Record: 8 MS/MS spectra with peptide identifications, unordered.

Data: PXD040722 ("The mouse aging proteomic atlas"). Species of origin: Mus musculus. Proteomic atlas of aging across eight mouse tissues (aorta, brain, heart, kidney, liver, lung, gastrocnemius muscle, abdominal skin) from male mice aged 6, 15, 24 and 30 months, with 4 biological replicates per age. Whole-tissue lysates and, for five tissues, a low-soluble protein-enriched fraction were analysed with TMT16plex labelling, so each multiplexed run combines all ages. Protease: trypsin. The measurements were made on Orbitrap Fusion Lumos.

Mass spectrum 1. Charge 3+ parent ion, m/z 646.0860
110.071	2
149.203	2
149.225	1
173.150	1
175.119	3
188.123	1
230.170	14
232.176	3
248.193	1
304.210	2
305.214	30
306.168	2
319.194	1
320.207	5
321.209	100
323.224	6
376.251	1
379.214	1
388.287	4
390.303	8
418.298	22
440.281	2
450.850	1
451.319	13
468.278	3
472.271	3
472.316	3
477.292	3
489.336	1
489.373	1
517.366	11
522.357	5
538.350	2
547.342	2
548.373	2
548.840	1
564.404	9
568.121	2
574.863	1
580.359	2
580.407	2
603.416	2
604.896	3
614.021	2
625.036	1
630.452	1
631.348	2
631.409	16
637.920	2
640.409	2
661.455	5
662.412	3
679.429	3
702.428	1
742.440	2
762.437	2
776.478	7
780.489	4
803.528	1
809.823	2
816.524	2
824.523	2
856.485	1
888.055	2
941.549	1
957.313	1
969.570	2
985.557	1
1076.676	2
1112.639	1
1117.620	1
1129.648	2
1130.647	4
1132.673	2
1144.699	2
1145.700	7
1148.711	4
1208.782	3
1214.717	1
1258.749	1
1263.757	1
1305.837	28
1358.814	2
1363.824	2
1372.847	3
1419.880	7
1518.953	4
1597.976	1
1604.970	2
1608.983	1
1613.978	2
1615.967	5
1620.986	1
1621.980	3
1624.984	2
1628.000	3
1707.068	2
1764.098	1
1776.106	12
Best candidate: (+304.21)-IVNPPK(+304.21)DLK(+304.21) (prob. 0.99)
Explained intensity: 36%
Peak assignments:
- y1+, 451.32
- y2+, 564.40
- y3+, 679.43
- y5+, 1208.78
- y5++, 604.90
- y6+, 1305.84
- y7+, 1419.88
- y8+, 1518.95
- b1+, 418.30
- b2+, 517.37
- b3+, 631.41
- b7+, 1372.85
- a1+, 390.30
- a2+, 489.37
- a3+, 603.42
- p-NH3+++, 640.41
- int. PPK(+304.21)D, 742.44
- intact tag, 305.21

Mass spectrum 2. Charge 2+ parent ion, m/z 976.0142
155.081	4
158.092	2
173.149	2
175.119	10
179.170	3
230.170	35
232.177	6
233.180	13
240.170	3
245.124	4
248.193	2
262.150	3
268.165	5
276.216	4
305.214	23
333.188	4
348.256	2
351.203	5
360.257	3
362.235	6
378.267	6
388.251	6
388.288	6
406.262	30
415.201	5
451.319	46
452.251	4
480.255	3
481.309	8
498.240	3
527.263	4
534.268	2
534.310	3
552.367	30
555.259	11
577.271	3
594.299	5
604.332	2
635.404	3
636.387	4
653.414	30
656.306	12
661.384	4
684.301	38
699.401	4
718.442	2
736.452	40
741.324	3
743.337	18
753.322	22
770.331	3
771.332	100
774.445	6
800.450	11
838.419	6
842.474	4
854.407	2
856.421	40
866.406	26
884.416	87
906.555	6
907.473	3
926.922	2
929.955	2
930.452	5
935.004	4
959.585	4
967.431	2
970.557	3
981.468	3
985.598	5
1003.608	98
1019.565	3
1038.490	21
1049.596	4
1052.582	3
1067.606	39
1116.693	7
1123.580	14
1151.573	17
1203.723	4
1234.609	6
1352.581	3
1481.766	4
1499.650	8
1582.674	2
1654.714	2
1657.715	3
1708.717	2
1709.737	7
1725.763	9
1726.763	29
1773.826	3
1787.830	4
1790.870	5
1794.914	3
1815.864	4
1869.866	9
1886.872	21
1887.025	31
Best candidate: [+304.2071]-TC[+45.9877]ESLPGIM[+15.9949]TTK[+304.2071] (prob. 0.90)
Peak assignments:
- y1+, 451.32
- y2+, 552.37
- y3+, 653.41
- y4+, 800.45
- y6+, 970.56
- y7+, 1067.61
- y7++, 534.31
- b1+, 406.26
- b2+, 555.26
- b3+, 684.30
- b4+, 771.33
- b5+, 884.42
- b6+, 981.47
- b7+, 1038.49
- b8+, 1151.57
- y3-H2O+, 635.40
- y3-NH3+, 636.39
- y4-CH4SO+, 736.45
- y6-CH4SO+, 906.56
- y7-CH4SO+, 1003.61
- y7-H2O+, 1049.60
- y8-CH4SO+, 1116.69
- y9-CH4SO+, 1203.72
- y11-CH4SO+, 1481.77
- b4-H2O+, 753.32
- b5-H2O+, 866.41
- b9-CH4SO+, 1234.61
- a1+, 378.27
- a2+, 527.26
- a3+, 656.31
- a4+, 743.34
- a5+, 856.42
- a8+, 1123.58
- int. PG, 155.08
- int. LPG, 268.17
- int. PGIM[+15.9949], 415.20
- intact tag, 305.21

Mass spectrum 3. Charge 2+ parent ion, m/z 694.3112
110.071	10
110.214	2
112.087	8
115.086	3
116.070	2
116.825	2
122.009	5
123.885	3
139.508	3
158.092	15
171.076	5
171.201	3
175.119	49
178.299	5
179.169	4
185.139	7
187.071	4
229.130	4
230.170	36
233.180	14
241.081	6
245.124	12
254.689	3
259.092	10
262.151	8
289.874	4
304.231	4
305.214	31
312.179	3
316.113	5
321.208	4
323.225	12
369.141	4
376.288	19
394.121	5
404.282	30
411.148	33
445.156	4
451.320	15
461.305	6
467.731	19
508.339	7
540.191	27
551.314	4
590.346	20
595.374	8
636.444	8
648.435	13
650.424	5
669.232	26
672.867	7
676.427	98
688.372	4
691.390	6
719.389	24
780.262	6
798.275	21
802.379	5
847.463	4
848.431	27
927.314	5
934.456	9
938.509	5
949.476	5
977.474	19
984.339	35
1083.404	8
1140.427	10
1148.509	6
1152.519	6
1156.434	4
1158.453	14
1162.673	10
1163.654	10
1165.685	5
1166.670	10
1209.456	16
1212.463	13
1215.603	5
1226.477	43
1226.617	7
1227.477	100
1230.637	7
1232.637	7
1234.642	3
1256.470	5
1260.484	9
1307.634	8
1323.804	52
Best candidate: [+304.2071]-VGEEEEC[+45.9877]SR (prob. 0.90)
Peak assignments:
- y1+, 175.12
- y2+, 262.15
- y3+, 411.15
- y4+, 540.19
- y5+, 669.23
- y6+, 798.28
- y7+, 927.31
- y8+, 984.34
- b1+, 404.28
- b2+, 461.31
- b3+, 590.35
- b4+, 719.39
- b5+, 848.43
- b6+, 977.47
- y1-NH3+, 158.09
- y2-NH3+, 245.12
- y3-NH3+, 394.12
- y6-H2O+, 780.26
- a1+, 376.29
- a4+, 691.39
- a6+, 949.48
- int. GEE, 316.11
- int. GEEE, 445.16
- immonium R-NH3, 112.09
- intact tag, 305.21

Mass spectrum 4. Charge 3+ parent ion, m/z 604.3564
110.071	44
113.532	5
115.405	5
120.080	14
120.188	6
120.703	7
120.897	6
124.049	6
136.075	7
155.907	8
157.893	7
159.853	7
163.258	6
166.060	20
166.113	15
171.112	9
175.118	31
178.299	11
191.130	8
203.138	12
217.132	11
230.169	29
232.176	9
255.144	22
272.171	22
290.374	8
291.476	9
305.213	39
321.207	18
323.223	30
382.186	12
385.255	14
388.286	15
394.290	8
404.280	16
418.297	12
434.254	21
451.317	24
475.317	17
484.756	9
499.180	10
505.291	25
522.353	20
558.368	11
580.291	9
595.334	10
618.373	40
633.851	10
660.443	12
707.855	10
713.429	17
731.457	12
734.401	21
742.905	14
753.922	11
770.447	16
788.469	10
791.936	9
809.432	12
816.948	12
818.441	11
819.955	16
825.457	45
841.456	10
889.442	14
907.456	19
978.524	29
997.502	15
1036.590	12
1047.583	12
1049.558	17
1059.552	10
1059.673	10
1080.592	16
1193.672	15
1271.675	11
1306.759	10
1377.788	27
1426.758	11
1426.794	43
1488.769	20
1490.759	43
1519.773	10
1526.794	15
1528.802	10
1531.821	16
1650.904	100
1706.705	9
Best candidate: [+304.2071]-EAIIC[+45.9877]K[+304.2071]NIPR (prob. 0.90)
Peak assignments:
- y1+, 175.12
- y2+, 272.17
- y3+, 385.26
- y6+, 1080.59
- y7+, 1193.67
- y8+, 1306.76
- y9+, 1377.79
- b1+, 434.25
- b2+, 505.29
- b3+, 618.37
- b4+, 731.46
- b7+, 1426.79
- b8++, 770.45
- y2-NH3+, 255.14
- int. IC[+45.9877]K[+304.2071]N, 809.43
- intact tag, 305.21

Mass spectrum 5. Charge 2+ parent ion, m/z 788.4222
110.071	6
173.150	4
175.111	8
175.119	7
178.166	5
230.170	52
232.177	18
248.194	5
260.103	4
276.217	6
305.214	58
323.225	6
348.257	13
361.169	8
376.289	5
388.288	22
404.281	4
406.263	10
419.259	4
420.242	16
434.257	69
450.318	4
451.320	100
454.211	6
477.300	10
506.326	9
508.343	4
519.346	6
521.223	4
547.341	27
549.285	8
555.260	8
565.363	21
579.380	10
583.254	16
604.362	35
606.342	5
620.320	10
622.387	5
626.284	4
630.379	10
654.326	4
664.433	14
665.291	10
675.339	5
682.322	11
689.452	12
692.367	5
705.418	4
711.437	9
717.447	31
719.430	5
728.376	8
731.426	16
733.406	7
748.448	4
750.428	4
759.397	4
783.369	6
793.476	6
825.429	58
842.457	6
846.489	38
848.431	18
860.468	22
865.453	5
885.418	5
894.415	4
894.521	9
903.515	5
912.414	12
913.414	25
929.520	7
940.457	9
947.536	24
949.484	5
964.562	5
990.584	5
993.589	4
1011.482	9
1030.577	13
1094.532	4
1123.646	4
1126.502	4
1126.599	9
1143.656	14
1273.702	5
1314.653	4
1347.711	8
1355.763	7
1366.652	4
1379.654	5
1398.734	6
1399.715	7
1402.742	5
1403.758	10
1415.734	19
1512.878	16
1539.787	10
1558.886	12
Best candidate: [+304.2071]-C[+45.9877]EVTEVNK[+304.2071] (prob. 0.90)
Peak assignments:
- y1+, 451.32
- y2+, 565.36
- y3+, 664.43
- y4+, 793.48
- y5+, 894.52
- y6+, 993.59
- b1+, 454.21
- b2+, 583.25
- b3+, 682.32
- b4+, 783.37
- b5+, 912.41
- b6+, 1011.48
- a2+, 555.26
- a3+, 654.33
- intact tag, 305.21

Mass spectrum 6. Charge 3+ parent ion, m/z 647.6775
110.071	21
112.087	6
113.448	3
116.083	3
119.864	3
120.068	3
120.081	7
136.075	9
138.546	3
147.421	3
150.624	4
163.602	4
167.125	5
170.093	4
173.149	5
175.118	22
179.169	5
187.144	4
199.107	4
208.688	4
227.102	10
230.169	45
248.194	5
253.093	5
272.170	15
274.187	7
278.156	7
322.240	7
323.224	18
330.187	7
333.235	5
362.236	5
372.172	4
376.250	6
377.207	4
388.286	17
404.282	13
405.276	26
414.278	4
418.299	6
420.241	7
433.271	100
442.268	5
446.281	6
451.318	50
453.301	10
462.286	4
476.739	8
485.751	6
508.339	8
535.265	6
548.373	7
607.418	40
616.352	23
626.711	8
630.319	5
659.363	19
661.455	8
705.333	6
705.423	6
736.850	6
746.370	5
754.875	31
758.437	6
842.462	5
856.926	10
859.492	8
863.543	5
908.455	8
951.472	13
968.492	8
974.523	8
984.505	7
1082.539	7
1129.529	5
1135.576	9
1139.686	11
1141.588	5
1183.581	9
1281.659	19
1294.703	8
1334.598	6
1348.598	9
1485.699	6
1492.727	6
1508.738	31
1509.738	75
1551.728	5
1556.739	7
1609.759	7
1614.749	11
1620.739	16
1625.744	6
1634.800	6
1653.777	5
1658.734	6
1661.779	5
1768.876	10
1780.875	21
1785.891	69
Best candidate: [+304.2071]-QPEVTNPC[+45.9877]DRK[+304.2071] (prob. 0.90)
Peak assignments:
- y1+, 451.32
- y2+, 607.42
- y5+, 968.49
- y6+, 1082.54
- y7+, 1183.58
- y10+, 1508.74
- y10++, 754.88
- b1+, 433.27
- b3+, 659.36
- b4+, 758.44
- b9+, 1334.60
- y3-NH3+, 705.42
- y5-NH3+, 951.47
- y10-NH3++, 746.37
- b5-NH3+, 842.46
- b10-H2O++, 736.85
- a1+, 405.28
- immonium R-NH3, 112.09

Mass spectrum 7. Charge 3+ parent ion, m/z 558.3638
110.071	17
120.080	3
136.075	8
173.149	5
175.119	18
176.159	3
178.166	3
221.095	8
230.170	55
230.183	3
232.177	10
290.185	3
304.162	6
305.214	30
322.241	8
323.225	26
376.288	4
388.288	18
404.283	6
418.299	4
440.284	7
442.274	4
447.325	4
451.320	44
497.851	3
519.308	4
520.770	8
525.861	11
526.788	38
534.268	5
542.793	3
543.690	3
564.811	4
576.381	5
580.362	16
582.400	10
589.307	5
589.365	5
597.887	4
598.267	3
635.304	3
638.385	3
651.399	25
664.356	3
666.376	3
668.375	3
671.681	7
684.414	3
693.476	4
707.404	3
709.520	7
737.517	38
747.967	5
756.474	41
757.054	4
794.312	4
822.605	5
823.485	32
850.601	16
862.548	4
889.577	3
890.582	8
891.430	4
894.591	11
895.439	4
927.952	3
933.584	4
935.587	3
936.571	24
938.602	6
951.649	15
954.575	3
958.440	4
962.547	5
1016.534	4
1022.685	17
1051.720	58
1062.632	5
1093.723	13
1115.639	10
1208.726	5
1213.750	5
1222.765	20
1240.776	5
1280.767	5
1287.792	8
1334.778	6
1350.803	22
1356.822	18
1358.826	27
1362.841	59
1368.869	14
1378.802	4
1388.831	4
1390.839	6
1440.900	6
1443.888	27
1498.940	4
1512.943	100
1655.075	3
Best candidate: (+304.21)-K(+304.21)ITAAEK(+304.21) (prob. 0.99)
Explained intensity: 25%
Peak assignments:
- y1+, 451.32
- y2+, 580.36
- y3+, 651.40
- y5+, 823.49
- y6+, 936.57
- b1+, 737.52
- b2+, 850.60
- b3+, 951.65
- b4+, 1022.69
- b5+, 1093.72
- b6+, 1222.77
- a1+, 709.52
- a2+, 822.61
- intact tag, 305.21

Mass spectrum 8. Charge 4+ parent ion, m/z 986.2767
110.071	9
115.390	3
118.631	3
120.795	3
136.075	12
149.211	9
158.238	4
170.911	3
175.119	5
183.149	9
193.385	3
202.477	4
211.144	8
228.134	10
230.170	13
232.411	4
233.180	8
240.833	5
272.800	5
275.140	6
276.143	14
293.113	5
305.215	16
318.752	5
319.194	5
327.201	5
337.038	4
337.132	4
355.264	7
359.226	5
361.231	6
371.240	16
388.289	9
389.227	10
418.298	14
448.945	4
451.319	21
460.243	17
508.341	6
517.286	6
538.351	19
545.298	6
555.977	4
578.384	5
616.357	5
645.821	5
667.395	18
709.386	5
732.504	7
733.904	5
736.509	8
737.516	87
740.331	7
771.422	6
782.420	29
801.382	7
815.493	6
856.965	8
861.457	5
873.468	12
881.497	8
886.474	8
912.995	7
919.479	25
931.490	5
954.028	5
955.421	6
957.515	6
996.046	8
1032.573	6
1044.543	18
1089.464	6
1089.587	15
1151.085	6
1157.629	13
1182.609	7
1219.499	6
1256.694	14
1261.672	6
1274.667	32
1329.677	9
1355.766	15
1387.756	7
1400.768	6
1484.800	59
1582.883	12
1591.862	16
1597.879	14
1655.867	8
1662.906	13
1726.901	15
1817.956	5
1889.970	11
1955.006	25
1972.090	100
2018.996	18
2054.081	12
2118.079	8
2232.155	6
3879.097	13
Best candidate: (+304.21)-K(+304.21)PPM(+15.99)M(+15.99)SIDDAYEVLNLPIGQGLHDESK(+304.21) (prob. 0.99)
Explained intensity: 47%
Peak assignments:
- y1+, 451.32
- y2+, 538.35
- y3+, 667.40
- y4+, 782.42
- y5+, 919.48
- y5++, 460.24
- y6+, 1032.57
- y7+, 1089.59
- y7++, 545.30
- y9+, 1274.67
- y10+, 1387.76
- y11+, 1484.80
- y12+, 1597.88
- b1+, 737.52
- b9+, 1655.87
- b10+, 1726.90
- b11+, 1889.97
- b12+, 2019.00
- b13+, 2118.08
- y11-H2O++, 733.90
- y15-NH3++, 954.03
- b9-CH4SO+, 1591.86
- b10-CH4SO+, 1662.91
- b12-CH4SO+, 1955.01
- b13-CH4SO+, 2054.08
- int. VLN, 327.20
- immonium H, 110.07
- immonium Y, 136.08
- intact tag, 305.22